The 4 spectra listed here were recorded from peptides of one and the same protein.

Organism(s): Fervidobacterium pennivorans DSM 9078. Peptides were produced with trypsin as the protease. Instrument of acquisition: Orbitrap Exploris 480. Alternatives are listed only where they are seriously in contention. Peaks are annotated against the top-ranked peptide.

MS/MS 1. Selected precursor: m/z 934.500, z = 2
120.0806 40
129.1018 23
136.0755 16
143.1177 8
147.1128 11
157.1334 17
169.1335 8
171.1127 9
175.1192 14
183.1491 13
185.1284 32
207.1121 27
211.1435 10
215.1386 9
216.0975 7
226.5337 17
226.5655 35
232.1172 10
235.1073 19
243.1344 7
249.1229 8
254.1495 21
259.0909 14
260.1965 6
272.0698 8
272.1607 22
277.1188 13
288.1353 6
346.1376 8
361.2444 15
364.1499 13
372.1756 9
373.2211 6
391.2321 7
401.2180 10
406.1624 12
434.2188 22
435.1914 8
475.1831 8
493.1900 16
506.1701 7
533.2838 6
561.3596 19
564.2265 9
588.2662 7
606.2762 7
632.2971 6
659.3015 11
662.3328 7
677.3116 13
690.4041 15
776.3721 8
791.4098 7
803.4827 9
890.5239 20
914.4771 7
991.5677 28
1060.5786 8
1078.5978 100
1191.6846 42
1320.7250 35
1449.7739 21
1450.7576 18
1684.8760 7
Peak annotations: [(120.0806, "immonium F"), (129.1018, "y1-H2O"), (147.1128, "y1"), (157.1334, "a2"), (185.1284, "b2"), (207.1121, "SF-CO internal"), (215.1386, "LT internal"), (235.1073, "SF internal"), (243.1344, "EI internal"), (249.1229, "FE-CO internal"), (254.1495, "b3-H2O"), (259.0909, "EE internal"), (260.1965, "y2"), (272.1607, "b3"), (277.1188, "FE internal"), (346.1376, "SFE-H2O internal"), (361.2444, "y3"), (364.1499, "SFE internal"), (372.1756, "EEI internal"), (401.2180, "b4-H2O"), (406.1624, "FEE internal"), (493.1900, "SFEE internal"), (561.3596, "y5"), (659.3015, "b6-H2O"), (677.3116, "b6"), (690.4041, "y6"), (803.4827, "y7"), (890.5239, "y8"), (991.5677, "y9"), (1060.5786, "y10-H2O"), (1078.5978, "y10"), (1191.6846, "y11"), (1320.7250, "y12"), (1449.7739, "y13")]
Proposed sequence: LASFEEISTSIESLTLK
Estimated confidence: high

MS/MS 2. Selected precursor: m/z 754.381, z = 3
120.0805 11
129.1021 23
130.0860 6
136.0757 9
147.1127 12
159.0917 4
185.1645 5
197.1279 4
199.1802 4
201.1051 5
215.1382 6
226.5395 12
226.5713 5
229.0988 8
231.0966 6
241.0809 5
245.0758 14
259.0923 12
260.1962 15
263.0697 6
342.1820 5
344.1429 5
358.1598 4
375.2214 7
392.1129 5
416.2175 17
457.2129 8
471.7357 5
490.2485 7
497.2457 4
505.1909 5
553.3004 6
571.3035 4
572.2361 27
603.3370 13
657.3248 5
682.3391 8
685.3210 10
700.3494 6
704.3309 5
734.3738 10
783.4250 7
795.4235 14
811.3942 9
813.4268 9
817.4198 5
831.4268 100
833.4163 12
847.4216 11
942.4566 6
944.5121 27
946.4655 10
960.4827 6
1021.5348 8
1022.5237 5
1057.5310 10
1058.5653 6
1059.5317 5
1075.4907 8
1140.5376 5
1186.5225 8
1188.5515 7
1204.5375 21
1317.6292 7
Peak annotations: [(129.1021, "y1-H2O"), (130.0860, "y1-NH3"), (147.1127, "y1"), (201.1051, "PM-CO internal"), (229.0988, "PM internal"), (231.0966, "a2"), (241.0809, "b2-H2O"), (245.0758, "DE internal"), (259.0923, "b2"), (260.1962, "y2"), (263.0697, "M(+15.99)D internal"), (342.1820, "LPM internal"), (344.1429, "LDD internal"), (358.1598, "DEI internal"), (375.2214, "y3"), (392.1129, "M(+15.99)DE internal"), (416.2175, "y7++"), (457.2129, "PMLD internal"), (471.7357, "b8-H2O++"), (490.2485, "y4"), (553.3004, "b5-H2O"), (571.3035, "b5"), (572.2361, "PMLDD internal"), (603.3370, "y5"), (682.3391, "b6-H2O"), (685.3210, "PMLDDI internal"), (700.3494, "b6"), (734.3738, "y6"), (795.4235, "b7-H2O"), (813.4268, "b7"), (831.4268, "y7"), (942.4566, "b8-H2O"), (944.5121, "y8"), (1057.5310, "y18-H2O++"), (1075.4907, "b9"), (1140.5376, "b10-CH4SO"), (1186.5225, "b10-H2O"), (1204.5375, "b10"), (1317.6292, "b11")]
Proposed sequence: EEIKAELM(+15.99)DEILPMLDDIK
Estimated confidence: high

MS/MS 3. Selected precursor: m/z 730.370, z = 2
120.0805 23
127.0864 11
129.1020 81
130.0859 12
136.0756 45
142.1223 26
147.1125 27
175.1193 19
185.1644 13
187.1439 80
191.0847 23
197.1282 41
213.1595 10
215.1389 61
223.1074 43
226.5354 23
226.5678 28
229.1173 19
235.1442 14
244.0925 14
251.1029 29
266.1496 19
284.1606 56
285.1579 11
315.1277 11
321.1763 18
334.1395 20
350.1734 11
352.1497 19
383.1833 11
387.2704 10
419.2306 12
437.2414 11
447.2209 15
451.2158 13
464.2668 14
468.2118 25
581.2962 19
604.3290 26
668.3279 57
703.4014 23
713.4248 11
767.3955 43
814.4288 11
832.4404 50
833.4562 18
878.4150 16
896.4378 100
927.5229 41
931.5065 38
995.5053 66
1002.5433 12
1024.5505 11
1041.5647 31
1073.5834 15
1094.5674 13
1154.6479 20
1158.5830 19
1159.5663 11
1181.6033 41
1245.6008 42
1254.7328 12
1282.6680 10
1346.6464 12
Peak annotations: [(129.1020, "y1-H2O"), (130.0859, "y1-NH3"), (136.0756, "immonium Y"), (147.1125, "y1"), (187.1439, "a2"), (197.1282, "b2-H2O"), (215.1389, "b2"), (223.1074, "SY-CO internal"), (229.1173, "VE internal"), (251.1029, "SY internal"), (284.1606, "b3-H2O"), (321.1763, "y3"), (334.1395, "TSY-H2O internal"), (350.1734, "SYV internal"), (352.1497, "TSY internal"), (447.2209, "b4-H2O"), (451.2158, "TSYV internal"), (468.2118, "y4"), (581.2962, "y5"), (604.3290, "y6-CH4SO"), (668.3279, "y6"), (703.4014, "y7-CH4SO"), (767.3955, "y7"), (832.4404, "y8-CH4SO"), (896.4378, "y8"), (931.5065, "y9-CH4SO"), (995.5053, "y9"), (1094.5674, "y10-CH4SO"), (1181.6033, "y11-CH4SO"), (1245.6008, "y11"), (1346.6464, "y12")]
Proposed sequence: ITSYVEVSLM(+15.99)SSK
Estimated confidence: high
Probable co-eluting peptide: M(+15.99)AQENGADVVINPAEKDLVR/3 at m/z 729.03, with y1 175.1193, y3 387.2704, y8 927.5229, y9 1041.5647, y10 1154.6479

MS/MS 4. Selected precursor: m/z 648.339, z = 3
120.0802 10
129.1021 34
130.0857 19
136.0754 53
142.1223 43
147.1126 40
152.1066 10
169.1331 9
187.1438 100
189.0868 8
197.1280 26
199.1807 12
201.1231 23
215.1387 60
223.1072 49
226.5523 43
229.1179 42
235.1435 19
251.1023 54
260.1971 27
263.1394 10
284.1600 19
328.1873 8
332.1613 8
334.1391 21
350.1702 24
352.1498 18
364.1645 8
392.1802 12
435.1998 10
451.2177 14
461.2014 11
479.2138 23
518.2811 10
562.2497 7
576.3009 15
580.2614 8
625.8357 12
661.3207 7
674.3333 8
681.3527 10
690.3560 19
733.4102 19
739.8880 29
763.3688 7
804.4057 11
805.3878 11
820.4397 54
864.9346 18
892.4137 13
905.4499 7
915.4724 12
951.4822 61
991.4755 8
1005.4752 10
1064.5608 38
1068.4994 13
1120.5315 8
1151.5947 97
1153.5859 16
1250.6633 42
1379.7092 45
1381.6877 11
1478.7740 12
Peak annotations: [(129.1021, "y1-H2O"), (130.0857, "y1-NH3"), (136.0754, "immonium Y"), (147.1126, "y1"), (187.1438, "a2"), (189.0868, "TS internal"), (197.1280, "b2-H2O"), (201.1231, "SL internal"), (215.1387, "b2"), (223.1072, "SY-CO internal"), (229.1179, "VE internal"), (235.1435, "YV-CO internal"), (251.1023, "SY internal"), (260.1971, "y2"), (263.1394, "YV internal"), (284.1600, "b3-H2O"), (328.1873, "VEV internal"), (332.1613, "SLM internal"), (334.1391, "TSY-H2O internal"), (350.1702, "SYV internal"), (352.1498, "TSY internal"), (392.1802, "YVE internal"), (451.2177, "TSYV internal"), (479.2138, "SYVE internal"), (518.2811, "y4"), (576.3009, "y10++"), (625.8357, "y11++"), (681.3527, "y12-H2O++"), (690.3560, "y12++"), (733.4102, "y6"), (739.8880, "y13++"), (820.4397, "y7"), (864.9346, "y15++"), (951.4822, "y8"), (1064.5608, "y9"), (1151.5947, "y10"), (1250.6633, "y11"), (1379.7092, "y12"), (1478.7740, "y13")]
Proposed sequence: ITSYVEVSLMSSKEEIK
Estimated confidence: high

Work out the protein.
Uncharacterized protein (Ferpe_1916, H9UEM2).

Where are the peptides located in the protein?
ITSYVEVSLMSSK (104-116), ITSYVEVSLMSSKEEIK (104-120), EEIKAELMDEILPMLDDIK (117-135), LASFEEISTSIESLTLK (166-182).

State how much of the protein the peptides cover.
49 out of 302 residues (16%).